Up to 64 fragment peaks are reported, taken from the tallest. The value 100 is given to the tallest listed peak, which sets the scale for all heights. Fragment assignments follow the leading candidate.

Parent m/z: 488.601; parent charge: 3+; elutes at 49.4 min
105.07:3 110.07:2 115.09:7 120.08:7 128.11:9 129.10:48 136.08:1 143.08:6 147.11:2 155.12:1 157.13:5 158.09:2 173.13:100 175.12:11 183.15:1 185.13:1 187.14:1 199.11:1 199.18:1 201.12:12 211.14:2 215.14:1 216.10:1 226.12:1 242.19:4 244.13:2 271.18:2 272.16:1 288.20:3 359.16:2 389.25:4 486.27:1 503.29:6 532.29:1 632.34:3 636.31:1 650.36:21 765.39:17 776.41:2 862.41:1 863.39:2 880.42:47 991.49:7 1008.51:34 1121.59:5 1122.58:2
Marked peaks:
y1 175.12
y2 288.20
y3 389.25
y4 503.29
y5 650.36
y6 765.39
y7 880.42
y8 1008.51
y9 1121.59
y11^2 632.34
b2 201.12
b3 272.16
y1-17 158.09
y2-17 271.18
y4-17 486.27
y7-18 862.41
y7-17 863.39
y8-17 991.49
a2 173.13
int(AA-28) 115.09
int(AA) 143.08
int(IA-28) 157.13
int(IA) 185.13
int(TL-28) 187.14
int(TL) 215.14
int(NT) 216.10
int(LK) 242.19
int(KD) 244.13
int(KDD) 359.16
Imm-F 120.08
ID: SIAALKDDFNTLR (99%)
Backbone bonds with an ion: 11 of 12
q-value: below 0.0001
Protein match: Ribosome-recycling factor (frr, A0A0B7GRI9)
Residues whose order the peaks leave open: S1-I2

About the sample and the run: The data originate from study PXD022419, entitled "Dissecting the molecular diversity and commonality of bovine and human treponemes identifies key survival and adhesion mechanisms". Enzyme: trypsin. Note that the instrument was Q Exactive.